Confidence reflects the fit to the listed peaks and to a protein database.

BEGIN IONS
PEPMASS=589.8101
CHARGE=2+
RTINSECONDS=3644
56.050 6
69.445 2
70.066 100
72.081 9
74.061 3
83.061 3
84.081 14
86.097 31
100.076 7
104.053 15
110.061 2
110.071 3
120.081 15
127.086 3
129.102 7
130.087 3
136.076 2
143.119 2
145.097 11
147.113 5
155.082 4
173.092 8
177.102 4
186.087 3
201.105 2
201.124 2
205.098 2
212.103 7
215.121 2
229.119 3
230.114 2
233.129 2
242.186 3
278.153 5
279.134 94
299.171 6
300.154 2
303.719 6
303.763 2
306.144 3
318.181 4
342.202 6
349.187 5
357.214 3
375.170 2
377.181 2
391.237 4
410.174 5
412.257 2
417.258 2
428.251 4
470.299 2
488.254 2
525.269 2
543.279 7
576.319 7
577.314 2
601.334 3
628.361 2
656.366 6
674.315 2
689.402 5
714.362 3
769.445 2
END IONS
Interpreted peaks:
- 279.134: y2
- 410.174: y3
- 300.154: b3
- 428.251: b4
- 543.279: b5
- 656.366: b6
- 769.445: b7
- 525.269: b5-H2O
- 201.124: int(DL-CO)
- 229.119: int(DL)
- 242.186: int(LK)
- 342.202: int(DII)
- 357.214: int(DLK)
- 470.299: int(LKDI)
- 70.066: Imm-P
- 84.081: Imm-K-NH3
- 86.097: Imm-L/I
- 104.053: Imm-M
- 136.076: Imm-Y
Possible sequences:
- ADLKDIIMPY 98%
Mods: none | Molecular formula: C54H87N11O16S | Calculated monoisotopic mass: 1177.6053 Da | Precursor error: +0.3 ppm | Matched intensity: 62% | Bond coverage: 6 of 9 | Protein match: D-alanine--D-alanyl carrier protein ligase (dltA, A0ABN9YRP7) | Residues: 467-476 | Protein's organism: Fructobacillus tropaeoli | Neutral mass: 1177.606 Da | Cleavage: one end was not made by the enzyme | Residues the ladder does not order: A1-L3, P9-Y10

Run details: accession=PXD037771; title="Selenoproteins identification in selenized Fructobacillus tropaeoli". The sample originates from Fructobacillus tropaeoli. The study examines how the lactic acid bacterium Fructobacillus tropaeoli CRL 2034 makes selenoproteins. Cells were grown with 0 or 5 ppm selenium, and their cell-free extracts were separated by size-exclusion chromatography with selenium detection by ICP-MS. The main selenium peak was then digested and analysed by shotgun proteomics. Sample details: strain: CRL 2034; material: cell-free extract; medium: MRSf; time: 24 h growth; extract: size-exclusion chromatography selenium peak fraction, trypsin digest. The protease used was trypsin. Instrument used: Q Exactive HF. Fragmentation used: HCD.